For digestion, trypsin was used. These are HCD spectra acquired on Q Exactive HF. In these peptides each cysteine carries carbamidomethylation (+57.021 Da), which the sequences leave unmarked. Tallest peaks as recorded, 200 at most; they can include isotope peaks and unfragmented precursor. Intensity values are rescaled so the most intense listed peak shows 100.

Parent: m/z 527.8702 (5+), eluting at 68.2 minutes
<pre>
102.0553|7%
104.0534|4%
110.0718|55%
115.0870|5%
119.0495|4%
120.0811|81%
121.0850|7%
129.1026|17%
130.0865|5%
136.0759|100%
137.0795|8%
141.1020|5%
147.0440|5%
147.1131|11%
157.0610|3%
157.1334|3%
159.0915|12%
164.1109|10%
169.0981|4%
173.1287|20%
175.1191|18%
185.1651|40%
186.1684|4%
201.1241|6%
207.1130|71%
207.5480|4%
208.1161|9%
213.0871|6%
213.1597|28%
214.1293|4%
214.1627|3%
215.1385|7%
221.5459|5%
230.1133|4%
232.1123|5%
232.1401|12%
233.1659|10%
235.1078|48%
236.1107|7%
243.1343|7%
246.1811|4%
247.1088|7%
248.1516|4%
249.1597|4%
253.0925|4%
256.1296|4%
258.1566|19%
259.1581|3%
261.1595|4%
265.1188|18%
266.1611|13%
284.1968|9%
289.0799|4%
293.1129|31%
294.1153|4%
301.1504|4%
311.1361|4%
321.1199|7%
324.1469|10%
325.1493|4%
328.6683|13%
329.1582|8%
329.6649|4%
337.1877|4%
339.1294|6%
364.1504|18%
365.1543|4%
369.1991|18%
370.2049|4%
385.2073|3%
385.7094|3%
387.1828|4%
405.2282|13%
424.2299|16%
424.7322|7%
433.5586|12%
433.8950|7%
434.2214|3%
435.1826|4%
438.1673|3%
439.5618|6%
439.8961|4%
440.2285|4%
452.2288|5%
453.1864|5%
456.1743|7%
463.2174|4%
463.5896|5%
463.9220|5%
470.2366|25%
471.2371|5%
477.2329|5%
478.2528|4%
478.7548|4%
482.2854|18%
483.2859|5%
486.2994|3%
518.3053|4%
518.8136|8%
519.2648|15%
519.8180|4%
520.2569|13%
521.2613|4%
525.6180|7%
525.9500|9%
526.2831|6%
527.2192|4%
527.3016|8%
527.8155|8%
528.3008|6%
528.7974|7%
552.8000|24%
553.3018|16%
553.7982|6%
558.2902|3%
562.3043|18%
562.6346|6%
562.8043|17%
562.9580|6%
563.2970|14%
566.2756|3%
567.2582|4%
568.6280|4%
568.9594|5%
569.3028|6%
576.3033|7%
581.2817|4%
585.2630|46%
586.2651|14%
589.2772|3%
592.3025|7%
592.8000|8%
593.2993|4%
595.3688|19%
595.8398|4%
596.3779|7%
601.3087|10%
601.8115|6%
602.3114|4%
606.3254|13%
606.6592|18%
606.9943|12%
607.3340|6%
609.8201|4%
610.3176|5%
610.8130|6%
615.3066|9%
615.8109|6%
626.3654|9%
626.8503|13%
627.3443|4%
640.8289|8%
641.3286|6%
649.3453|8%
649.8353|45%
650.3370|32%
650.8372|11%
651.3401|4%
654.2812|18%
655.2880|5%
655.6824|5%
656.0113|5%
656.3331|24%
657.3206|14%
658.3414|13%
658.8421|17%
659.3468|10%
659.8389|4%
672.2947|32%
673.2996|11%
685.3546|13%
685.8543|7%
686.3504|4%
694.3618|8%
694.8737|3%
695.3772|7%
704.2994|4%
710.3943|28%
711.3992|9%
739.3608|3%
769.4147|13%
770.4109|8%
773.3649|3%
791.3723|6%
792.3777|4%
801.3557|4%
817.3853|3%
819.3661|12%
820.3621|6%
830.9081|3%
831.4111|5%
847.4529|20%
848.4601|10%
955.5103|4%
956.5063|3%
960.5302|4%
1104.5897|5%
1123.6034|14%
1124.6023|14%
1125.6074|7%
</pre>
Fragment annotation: 175.1191 -> y(1) +R, 405.2282 -> y(3) +MV, 656.3331 -> y(5) +HN, 328.6683 -> y(5)++, 769.4147 -> y(6) +L, 385.2073 -> y(6)++, 955.5103 -> y(8) +SV, 1123.6034 -> y(10) +PA, 562.3043 -> y(10)++, 463.5896 -> y(12)+++ +HK, 525.6180 -> y(13)+++ +W, 568.6280 -> y(14)+++ +E, 606.3254 -> y(15)+++ +L, 258.1566 -> b(2) +RT, 470.2366 -> b(4) +PD, 585.2630 -> b(5) +D, 672.2947 -> b(6) +S, 819.3661 -> b(7) +F, 452.2288 -> b(4)-H2O, 567.2582 -> b(5)-H2O, 654.2812 -> b(6)-H2O, 801.3557 -> b(7)-H2O, 791.3723 -> a(7), 256.1296 -> internal-PAS, 453.1864 -> internal-EWH, 463.2174 -> internal-DSFL, 477.2329 -> internal-SFLE, 566.2756 -> internal-LEWH, 581.2817 -> internal-EWHK, 102.0553 -> E immonium, 104.0534 -> M immonium, 110.0718 -> H immonium, 120.0811 -> F immonium, 159.0915 -> W immonium, 121.0850 -> F immonium isotope, 259.1581 -> b(2) isotope, 385.7094 -> y(6)++ isotope, 463.9220 -> y(12)+++ isotope, 471.2371 -> b(4) isotope, 525.9500 -> y(13)+++ isotope, 526.2831 -> y(13)+++ 2nd isotope, 562.8043 -> y(10)++ isotope, 568.9594 -> y(14)+++ isotope, 586.2651 -> b(5) isotope, 606.6592 -> y(15)+++ isotope, 606.9943 -> y(15)+++ 2nd isotope, 607.3340 -> y(15)+++ 3rd isotope, 655.2880 -> b(6)-H2O isotope, 673.2996 -> b(6) isotope, 770.4109 -> y(6) isotope, 792.3777 -> a(7) isotope, 820.3621 -> b(7) isotope, 956.5063 -> y(8) isotope, 1124.6023 -> y(10) isotope, 1125.6074 -> y(10) 2nd isotope
Match: RTPDDSFLEWHKPASVLHNMVR (prob. 99%)
Elemental formula: C117H179N35O33S
Calculated mass: 2634.3125 Da
Share of listed intensity explained: 32%
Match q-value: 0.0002
Observed mass: 2634.315 Da